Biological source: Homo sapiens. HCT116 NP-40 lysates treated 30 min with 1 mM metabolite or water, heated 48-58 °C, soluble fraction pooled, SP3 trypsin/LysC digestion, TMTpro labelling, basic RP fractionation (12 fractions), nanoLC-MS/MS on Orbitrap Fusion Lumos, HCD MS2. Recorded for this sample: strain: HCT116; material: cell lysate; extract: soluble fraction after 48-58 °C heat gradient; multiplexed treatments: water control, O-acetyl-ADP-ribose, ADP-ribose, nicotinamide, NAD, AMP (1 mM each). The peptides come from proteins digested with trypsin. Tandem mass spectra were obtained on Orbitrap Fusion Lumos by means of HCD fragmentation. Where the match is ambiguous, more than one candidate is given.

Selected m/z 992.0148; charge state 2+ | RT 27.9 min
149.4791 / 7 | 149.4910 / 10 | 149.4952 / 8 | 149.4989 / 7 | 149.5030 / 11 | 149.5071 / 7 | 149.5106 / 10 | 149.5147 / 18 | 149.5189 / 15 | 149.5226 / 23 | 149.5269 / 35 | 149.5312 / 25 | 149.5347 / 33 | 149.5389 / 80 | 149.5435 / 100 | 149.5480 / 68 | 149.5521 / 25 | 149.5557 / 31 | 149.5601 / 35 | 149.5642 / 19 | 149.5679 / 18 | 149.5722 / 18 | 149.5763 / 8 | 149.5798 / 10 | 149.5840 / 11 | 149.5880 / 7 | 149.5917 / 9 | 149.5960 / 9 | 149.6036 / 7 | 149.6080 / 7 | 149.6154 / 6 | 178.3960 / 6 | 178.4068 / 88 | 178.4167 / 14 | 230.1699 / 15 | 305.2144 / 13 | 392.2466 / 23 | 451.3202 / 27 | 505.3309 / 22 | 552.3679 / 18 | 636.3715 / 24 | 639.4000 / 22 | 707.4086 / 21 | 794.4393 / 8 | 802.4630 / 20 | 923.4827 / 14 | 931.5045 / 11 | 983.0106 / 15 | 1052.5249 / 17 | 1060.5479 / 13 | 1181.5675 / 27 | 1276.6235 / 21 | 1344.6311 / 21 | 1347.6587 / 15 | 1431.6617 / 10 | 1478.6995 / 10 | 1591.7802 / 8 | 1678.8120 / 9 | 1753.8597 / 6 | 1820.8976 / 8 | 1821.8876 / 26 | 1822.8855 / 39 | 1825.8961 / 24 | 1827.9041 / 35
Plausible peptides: {"(tmtpro)-SLMASEEEYSTK(tmtpro)": "99%"}
Cleavages seen: 11 of 11; Stretches of unproven order: none
Peak assignments: y1 at 451.32, y2 at 552.37, y3 at 639.40, y4 at 802.46, y5 at 931.50, y6 at 1060.55, y8 at 1276.62, y9 at 1347.66, y10 at 1478.70, y11 at 1591.78, b1 at 392.25, b2 at 505.33, b3 at 636.37, b4 at 707.41, b5 at 794.44, b6 at 923.48, b7 at 1052.52, b8 at 1181.57, b9 at 1344.63, b10 at 1431.66, prec-H2O++ at 983.01, whole tag at 305.21